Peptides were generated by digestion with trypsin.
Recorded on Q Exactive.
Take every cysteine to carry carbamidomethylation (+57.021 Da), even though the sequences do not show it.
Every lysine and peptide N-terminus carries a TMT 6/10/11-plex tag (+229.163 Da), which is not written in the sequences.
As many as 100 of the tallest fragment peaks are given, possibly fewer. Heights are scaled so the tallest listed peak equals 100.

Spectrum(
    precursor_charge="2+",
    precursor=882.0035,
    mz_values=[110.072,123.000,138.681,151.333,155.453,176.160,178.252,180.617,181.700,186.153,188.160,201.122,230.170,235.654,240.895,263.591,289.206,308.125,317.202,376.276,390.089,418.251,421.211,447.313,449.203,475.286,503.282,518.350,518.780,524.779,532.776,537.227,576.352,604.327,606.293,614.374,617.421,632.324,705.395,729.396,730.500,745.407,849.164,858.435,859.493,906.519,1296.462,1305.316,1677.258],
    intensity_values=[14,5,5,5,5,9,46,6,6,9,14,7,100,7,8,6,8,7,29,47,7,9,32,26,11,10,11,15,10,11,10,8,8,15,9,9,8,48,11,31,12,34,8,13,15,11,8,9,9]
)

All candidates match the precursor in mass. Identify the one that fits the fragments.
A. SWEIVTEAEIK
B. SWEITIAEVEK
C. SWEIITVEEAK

C fits best.

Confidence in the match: 0.99
Labelled peaks:
376.276	y1
447.313	y2
576.352	y3
705.395	y4
317.202	b1
503.282	b2
632.324	b3
745.407	b4
289.206	a1
475.286	a2
604.327	a3
230.170	cleaved tag